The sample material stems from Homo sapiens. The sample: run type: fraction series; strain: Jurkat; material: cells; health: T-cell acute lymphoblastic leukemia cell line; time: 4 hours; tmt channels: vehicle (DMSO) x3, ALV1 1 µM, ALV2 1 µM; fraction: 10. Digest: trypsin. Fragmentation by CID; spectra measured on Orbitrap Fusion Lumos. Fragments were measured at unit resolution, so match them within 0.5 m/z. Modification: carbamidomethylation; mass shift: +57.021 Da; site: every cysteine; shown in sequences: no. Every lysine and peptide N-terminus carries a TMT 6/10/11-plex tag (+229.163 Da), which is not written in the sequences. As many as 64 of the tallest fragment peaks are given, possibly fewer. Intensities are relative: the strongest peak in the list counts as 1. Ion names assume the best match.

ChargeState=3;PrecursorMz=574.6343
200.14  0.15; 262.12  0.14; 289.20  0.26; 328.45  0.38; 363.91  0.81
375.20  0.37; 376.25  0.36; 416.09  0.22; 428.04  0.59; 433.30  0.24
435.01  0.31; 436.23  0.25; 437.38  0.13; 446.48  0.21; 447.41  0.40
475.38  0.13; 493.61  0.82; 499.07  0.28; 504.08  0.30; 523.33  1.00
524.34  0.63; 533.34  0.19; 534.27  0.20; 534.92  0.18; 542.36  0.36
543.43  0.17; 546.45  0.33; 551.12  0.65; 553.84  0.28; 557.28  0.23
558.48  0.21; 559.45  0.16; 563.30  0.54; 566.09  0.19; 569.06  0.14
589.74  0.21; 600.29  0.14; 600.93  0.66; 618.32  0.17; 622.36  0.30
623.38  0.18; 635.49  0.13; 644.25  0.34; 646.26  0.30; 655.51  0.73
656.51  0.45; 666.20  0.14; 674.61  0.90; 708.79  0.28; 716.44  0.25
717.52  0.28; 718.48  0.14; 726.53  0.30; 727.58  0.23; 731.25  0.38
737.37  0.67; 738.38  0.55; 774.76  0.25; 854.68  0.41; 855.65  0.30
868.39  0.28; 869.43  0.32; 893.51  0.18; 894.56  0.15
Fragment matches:
- 289.20: y3
- 435.01: y8(2+)
- 436.23: y4
- 493.61: b7(2+)
- 499.07: y9(2+)
- 523.33: y5
- 534.27: y10(2+)
- 542.36: b3
- 543.43: b3 M+1
- 551.12: b8(2+)
- 622.36: y6
- 644.25: b10(2+)
- 655.51: b4
- 717.52: b11(2+)
- 726.53: b5
- 737.37: y7
- 774.76: b13(2+)
- 854.68: b6
- 868.39: y8
Putative peptide: AQLLAQMDVSM[+15.9949]GGR
Posterior probability: 99%
Other contenders: none found
PTMs: oxidation on M11 | Elemental formula: C68[13C]4H125N20[15N]O23S2 | Precursor mass error: +0.4 ppm | Share of listed intensity explained: 37% | Backbone bonds with an ion: 10 of 13 | Protein match: ATP-dependent zinc metalloprotease YME1L1 (YME1L1, Q96TA2) | Organism: Homo sapiens | Neutral mass: 1720.881 Da | Order not shown by the fragments: A1-L3